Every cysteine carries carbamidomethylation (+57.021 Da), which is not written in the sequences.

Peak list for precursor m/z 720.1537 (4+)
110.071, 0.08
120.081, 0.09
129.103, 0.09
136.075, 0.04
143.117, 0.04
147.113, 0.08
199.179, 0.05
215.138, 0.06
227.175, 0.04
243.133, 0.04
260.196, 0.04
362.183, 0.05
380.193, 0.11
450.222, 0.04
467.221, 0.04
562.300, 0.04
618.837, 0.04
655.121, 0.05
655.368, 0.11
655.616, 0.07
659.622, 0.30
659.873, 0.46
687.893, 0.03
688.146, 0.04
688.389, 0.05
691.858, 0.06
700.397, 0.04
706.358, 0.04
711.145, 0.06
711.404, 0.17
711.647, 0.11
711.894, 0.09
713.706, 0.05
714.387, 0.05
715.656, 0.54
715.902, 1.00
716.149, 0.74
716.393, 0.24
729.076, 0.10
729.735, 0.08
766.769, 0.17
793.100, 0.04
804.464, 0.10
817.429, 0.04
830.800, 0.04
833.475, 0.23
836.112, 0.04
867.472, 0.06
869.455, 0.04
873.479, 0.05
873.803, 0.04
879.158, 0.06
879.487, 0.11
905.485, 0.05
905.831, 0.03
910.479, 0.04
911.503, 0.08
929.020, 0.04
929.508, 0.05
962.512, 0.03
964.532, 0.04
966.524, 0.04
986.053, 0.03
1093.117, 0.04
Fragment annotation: 147.113 is y1 +K; 260.196 is y2 +L; 929.020 is y16++; 1093.117 is y19++ +SQL; 729.076 is y19+++; 766.769 is y20+++ +I; 804.464 is y21+++ +L; 833.475 is y22+++ +S; 879.158 is y23+++ +H; 659.622 is y23++++; 687.893 is y24++++ +L; 243.133 is b2 +EL; 380.193 is b3 +H; 467.221 is b4 +S; 873.479 is b23+++; 129.103 is y1-H2O; 362.183 is b3-H2O; 562.300 is b5-H2O; 215.138 is a2; 715.656 is prec-H2O++++; 715.902 is prec-NH3++++; 199.179 is int LI-CO; 227.175 is int LI; 110.071 is immonium H; 120.081 is immonium F; 659.873 is y23++++ isotope; 688.146 is y24++++ isotope; 716.149 is prec-NH3++++ isotope; 716.393 is prec-NH3++++ 2nd isotope; 879.487 is y23+++ isotope
Top hit: ELHSLISQLFQVSPRDRPSINSILK
Confidence: 0.90
Could also be: none in contention
Modified residues: none; Monoisotopic mass: 2876.5872 Da; Mass error: -0.5 ppm; Cleavages seen: 9 of 24

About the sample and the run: Sample details: run type: standard. Fragment ions were generated by HCD. No biological sample was used; the peptides were synthesised.